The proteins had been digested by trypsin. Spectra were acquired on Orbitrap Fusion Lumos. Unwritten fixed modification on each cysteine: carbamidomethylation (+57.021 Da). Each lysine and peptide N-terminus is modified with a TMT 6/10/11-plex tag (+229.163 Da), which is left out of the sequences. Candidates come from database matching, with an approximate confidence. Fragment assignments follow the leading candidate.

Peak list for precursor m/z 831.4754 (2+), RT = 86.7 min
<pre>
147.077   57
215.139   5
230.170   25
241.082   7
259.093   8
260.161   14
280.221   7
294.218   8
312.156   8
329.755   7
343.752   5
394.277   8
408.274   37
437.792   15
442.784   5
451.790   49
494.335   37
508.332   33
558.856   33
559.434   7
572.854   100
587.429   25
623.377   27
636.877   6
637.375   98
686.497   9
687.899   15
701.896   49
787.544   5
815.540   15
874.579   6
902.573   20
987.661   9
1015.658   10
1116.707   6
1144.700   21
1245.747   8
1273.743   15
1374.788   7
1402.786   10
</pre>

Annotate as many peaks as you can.
y1 147.077
y2 260.161
b1 587.429
b2 686.497
b3 815.540
b4 902.573
b5 1015.658
b5(2+) 508.332
b6 1144.700
b6(2+) 572.854
b7 1273.743
b7(2+) 637.375
b8 1402.786
b8(2+) 701.896
a1 559.434
a3 787.544
a4 874.579
a5 987.661
a6 1116.707
a7 1245.747
a8 1374.788
internal EE-H2O 241.082
internal EE 259.093
tag ion 230.170

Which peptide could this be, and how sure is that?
{"KVESLEEEIQ": "very strong, 99%"}

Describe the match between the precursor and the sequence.
We calculate m/z 831.4717, so the error is +4.4 ppm.

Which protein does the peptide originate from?
Glial fibrillary acidic protein (Gfap, P03995), residues 186 to 195.

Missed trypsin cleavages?
1 altogether: after K1.

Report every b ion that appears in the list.
b1, b2, b3, b4, b5, b6, b7 and b8.